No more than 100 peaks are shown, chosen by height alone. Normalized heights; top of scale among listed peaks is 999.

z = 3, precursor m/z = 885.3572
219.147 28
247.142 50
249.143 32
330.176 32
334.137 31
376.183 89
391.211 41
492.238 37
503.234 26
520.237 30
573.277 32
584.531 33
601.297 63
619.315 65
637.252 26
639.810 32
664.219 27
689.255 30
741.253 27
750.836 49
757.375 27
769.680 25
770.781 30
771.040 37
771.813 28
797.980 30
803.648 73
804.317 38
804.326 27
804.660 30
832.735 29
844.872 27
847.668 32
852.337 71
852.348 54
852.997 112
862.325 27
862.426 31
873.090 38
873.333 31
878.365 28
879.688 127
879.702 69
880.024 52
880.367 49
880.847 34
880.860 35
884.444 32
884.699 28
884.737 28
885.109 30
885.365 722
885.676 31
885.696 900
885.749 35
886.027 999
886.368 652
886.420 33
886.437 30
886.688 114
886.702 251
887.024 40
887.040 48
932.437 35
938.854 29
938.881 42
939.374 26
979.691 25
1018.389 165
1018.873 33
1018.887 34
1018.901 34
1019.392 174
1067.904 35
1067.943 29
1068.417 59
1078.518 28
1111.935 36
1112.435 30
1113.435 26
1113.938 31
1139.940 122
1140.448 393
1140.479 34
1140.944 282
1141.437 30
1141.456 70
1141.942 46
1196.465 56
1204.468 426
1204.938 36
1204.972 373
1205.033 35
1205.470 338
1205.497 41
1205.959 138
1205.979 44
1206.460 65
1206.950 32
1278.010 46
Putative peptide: VFEGSVC(cam)DEHGC(cam)AC(cam)NDMDVVEPK [fairly high]
Formula: C107H164N30O41S4
Calculated monoisotopic mass: 2653.0553 Da
Precursor error: -2.1 ppm
Bonds covered: 8 of 22
Organism: Candidatus Lokiarchaeum
Fragment assignments:
1204.468  y(21)^2+
1204.972  y(21)^2+ iso1
1205.470  y(21)^2+ iso2
1018.389  y(17)^2+
879.688  prec-NH3^3+
1139.940  y(20)^2+
376.183  b(3)
852.337  y(22)^3+
619.315  b(6)
601.297  b(6)-H2O
880.024  prec-NH3^3+ iso1
247.142  b(2)
1278.010  y(22)^2+
1205.979  y(21)^2+ iso3
1067.904  y(18)^2+
932.437  y(8)
1018.887  y(17)^2+ iso1
880.847  y(15)^2+
334.137  FEG internal
689.255  b(12)^2+
520.237  b(5)
219.147  a(2)

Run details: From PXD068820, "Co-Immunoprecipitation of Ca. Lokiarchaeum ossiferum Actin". Taxonomy: Candidatus Lokiarchaeum ossiferum. Experimental condition: material: formaldehyde-crosslinked cell lysate; treatment: IgG beads (control); extract: immunoprecipitation, on-bead digest. Proteins were digested with trypsin. Recorded on timsTOF HT.